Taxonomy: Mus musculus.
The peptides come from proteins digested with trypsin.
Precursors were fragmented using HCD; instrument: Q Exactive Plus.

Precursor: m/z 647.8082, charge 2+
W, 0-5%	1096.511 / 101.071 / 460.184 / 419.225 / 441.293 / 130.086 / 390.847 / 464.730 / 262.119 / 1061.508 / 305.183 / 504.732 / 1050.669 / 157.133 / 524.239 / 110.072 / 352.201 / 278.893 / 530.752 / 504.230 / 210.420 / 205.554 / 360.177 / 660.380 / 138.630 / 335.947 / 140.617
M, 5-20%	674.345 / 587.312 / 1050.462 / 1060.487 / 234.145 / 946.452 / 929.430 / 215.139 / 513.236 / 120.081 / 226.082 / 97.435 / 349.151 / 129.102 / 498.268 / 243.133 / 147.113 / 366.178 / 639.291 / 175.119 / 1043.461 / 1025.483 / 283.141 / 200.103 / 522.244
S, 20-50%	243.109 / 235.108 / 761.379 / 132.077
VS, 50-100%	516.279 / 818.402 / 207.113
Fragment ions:
y1	147.113
y2	234.145
y3	305.183
y5	419.225
y6	516.279
y7	587.312
y8	674.345
y9	761.379
y10	818.402
y11	946.452
y12	1060.487
y12(2+)	530.752
b2	235.108
b3	349.151
y1-18	129.102
y1-17	130.086
y6-18	498.268
y11-17	929.430
y11-18(2+)	464.730
y12-17(2+)	522.244
b4-17	460.184
b12-18	1043.461
a2	207.113
parent-17(2+)	639.291
internal NQ	243.109
internal FN	262.119
internal APGG	283.141
immonium Q	101.071
immonium F	120.081
Proposed peptide: SFNQGSSAPGGASK
Probability: 99%
Close rivals: none found
Mods: none
Chemical formula: C53H83N17O21
Explained intensity: 74%
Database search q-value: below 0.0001
Protein's organism: Mus musculus
Observed mass: 1293.602 Da